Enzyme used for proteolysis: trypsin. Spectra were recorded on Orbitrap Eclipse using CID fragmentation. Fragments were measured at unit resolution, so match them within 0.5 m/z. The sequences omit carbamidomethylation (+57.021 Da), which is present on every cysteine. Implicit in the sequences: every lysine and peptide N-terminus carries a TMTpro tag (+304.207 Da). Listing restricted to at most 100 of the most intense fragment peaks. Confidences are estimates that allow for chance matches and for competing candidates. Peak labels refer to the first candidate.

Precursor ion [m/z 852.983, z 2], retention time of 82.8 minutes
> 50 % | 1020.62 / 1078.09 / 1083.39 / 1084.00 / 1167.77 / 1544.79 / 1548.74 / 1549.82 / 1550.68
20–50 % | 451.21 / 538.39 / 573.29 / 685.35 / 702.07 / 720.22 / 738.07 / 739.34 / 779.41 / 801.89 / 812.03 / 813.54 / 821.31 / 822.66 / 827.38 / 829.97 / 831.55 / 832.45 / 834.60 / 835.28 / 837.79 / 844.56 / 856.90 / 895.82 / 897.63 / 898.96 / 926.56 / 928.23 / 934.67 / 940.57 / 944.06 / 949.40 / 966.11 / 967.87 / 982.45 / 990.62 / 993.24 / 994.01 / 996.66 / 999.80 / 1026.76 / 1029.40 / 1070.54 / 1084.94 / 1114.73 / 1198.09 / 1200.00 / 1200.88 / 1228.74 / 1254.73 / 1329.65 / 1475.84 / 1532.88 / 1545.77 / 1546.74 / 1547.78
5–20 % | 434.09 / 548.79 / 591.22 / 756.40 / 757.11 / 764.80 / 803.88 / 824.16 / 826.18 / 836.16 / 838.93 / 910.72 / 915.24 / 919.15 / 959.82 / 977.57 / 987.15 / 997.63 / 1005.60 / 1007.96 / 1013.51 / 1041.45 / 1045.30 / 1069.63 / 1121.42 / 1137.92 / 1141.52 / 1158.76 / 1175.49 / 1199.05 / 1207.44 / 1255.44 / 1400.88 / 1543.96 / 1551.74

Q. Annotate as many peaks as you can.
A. 1167.77 b9, 1020.62 b8, 685.35 y3, 926.56 y6, 451.21 y1, 1114.73 y8, 538.39 y2, 949.40 b7, 1228.74 y9, 573.29 b3-H2O, 779.41 b5, 1254.73 b10, 1329.65 y10, 756.40 y4, 591.22 b3

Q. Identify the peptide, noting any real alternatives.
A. ATNGMGLAFSK
Est. probability: 0.99

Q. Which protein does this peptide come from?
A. Cytochrome P450 2C37 (Cyp2c37, P56654), residues 106 to 116.

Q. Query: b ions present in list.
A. b3, b5, b7, b8, b9 and b10.

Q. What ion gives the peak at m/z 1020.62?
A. What appears at m/z 1020.62 is b8, namely the first 8 residues (ATNGMGLA), charge 1+.

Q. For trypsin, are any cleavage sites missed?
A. Missed cleavages: none.